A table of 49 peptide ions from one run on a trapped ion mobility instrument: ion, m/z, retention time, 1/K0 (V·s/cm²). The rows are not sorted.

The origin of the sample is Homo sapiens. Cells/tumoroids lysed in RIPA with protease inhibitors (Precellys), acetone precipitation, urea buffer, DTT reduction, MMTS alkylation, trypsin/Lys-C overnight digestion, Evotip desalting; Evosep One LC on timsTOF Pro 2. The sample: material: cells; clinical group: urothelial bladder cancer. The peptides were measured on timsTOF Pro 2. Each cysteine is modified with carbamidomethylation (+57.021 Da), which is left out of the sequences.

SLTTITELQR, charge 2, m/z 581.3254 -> 1/K0 0.860, RT 23.7 min
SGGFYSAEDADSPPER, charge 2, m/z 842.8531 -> 1/K0 1.017, RT 16.6 min
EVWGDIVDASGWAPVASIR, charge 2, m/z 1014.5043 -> 1/K0 1.154, RT 41.0 min
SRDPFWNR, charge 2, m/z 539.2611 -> 1/K0 0.831, RT 16.2 min
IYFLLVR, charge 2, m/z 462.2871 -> 1/K0 0.802, RT 36.4 min
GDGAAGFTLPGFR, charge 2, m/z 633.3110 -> 1/K0 0.888, RT 33.6 min
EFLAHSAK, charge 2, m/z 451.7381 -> 1/K0 0.779, RT 8.5 min
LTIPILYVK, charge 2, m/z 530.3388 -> 1/K0 0.827, RT 37.5 min
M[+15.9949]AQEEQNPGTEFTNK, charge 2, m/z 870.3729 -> 1/K0 1.014, RT 12.5 min
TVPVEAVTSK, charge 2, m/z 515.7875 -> 1/K0 0.803, RT 13.7 min
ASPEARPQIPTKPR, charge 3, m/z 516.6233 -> 1/K0 0.787, RT 9.9 min
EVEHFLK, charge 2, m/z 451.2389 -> 1/K0 0.783, RT 12.7 min
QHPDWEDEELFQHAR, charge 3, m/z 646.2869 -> 1/K0 0.864, RT 23.7 min
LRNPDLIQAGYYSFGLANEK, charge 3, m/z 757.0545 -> 1/K0 0.918, RT 32.8 min
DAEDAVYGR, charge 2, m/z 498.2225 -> 1/K0 0.781, RT 11.4 min
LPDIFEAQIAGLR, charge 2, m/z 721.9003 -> 1/K0 0.974, RT 38.5 min
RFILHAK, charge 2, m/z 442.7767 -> 1/K0 0.776, RT 9.3 min
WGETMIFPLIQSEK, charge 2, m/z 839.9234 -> 1/K0 1.041, RT 40.6 min
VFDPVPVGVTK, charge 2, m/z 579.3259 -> 1/K0 0.867, RT 23.7 min
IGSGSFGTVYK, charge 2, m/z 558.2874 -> 1/K0 0.850, RT 19.1 min
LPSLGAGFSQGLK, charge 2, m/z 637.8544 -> 1/K0 0.924, RT 30.7 min
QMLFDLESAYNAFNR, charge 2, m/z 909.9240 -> 1/K0 1.083, RT 40.7 min
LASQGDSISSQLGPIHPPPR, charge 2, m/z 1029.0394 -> 1/K0 1.207, RT 23.3 min
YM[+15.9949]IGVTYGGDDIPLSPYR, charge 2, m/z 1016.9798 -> 1/K0 1.143, RT 33.6 min
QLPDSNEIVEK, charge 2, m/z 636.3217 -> 1/K0 0.925, RT 16.5 min
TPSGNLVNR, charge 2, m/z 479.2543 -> 1/K0 0.779, RT 9.6 min
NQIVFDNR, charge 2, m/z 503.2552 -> 1/K0 0.816, RT 15.7 min
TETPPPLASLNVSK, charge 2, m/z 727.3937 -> 1/K0 0.966, RT 27.3 min
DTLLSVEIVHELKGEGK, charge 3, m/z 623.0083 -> 1/K0 0.863, RT 32.7 min
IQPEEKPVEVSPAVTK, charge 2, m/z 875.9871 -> 1/K0 1.068, RT 14.6 min
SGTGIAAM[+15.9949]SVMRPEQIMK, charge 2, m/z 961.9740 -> 1/K0 1.194, RT 23.8 min
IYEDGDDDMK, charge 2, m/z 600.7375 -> 1/K0 0.878, RT 10.5 min
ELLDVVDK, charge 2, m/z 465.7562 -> 1/K0 0.787, RT 24.9 min
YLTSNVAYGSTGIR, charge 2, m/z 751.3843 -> 1/K0 0.994, RT 21.6 min
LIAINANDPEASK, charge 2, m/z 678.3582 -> 1/K0 0.933, RT 19.4 min
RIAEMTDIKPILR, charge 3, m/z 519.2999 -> 1/K0 0.832, RT 23.4 min
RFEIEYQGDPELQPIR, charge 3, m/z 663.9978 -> 1/K0 0.900, RT 29.0 min
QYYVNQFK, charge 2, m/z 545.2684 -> 1/K0 0.849, RT 18.0 min
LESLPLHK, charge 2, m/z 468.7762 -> 1/K0 0.805, RT 15.0 min
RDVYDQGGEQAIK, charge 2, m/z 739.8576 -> 1/K0 0.935, RT 10.4 min
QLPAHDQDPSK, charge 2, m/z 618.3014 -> 1/K0 0.868, RT 6.3 min
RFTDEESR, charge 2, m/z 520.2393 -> 1/K0 0.821, RT 6.4 min
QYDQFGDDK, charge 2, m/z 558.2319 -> 1/K0 0.857, RT 11.6 min
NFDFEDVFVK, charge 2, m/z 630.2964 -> 1/K0 0.893, RT 37.5 min
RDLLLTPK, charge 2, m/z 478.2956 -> 1/K0 0.831, RT 16.2 min
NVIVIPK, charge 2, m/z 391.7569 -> 1/K0 0.790, RT 20.7 min
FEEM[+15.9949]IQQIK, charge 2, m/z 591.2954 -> 1/K0 0.898, RT 17.5 min
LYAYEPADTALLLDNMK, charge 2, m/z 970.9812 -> 1/K0 1.142, RT 37.9 min
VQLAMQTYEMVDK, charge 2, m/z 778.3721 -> 1/K0 1.013, RT 29.0 min